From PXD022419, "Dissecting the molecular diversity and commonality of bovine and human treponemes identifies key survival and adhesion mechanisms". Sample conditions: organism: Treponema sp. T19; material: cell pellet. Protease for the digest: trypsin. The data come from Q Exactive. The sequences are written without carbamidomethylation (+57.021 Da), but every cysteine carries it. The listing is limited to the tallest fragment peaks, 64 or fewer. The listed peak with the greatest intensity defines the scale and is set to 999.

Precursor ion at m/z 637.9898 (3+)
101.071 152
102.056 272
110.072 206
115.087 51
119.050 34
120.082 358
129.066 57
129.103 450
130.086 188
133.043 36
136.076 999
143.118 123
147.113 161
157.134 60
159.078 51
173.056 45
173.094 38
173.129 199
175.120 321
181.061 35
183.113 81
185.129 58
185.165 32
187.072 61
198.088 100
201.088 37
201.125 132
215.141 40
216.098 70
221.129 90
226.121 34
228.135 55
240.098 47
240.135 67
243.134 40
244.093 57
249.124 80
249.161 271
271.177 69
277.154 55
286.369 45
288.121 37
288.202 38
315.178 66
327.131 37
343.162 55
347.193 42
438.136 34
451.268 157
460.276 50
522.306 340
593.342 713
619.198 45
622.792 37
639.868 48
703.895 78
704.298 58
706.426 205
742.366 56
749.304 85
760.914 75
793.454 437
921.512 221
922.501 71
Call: IYGDEGNLEQSLAAYLR
Reliability: very high
Mods: none | Elemental formula: C84H130N22O29 | Calculated mass: 1910.9374 Da | Mass error: +5.3 ppm | Explained intensity: 64% | Cleavages seen: 10 of 16 | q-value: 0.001 | Observed mass: 1910.948 Da
Annotation: 175.120 = y1, 288.202 = y2, 451.268 = y3, 522.306 = y4, 593.342 = y5, 706.426 = y6, 793.454 = y7, 921.512 = y8, 277.154 = b2, 749.304 = b7, 271.177 = y2-NH3, 249.161 = a2, 157.134 = int LA-CO, 159.078 = int EG-CO, 173.056 = int GD, 173.129 = int SL-CO, 183.113 = int SL-H2O, 185.129 = int LA, 187.072 = int EG, 198.088 = int QS-H2O, 201.125 = int SL, 215.141 = int LE-CO, 216.098 = int QS, 228.135 = int NL, 243.134 = int LE, 101.071 = immonium Q, 102.056 = immonium E, 136.076 = immonium Y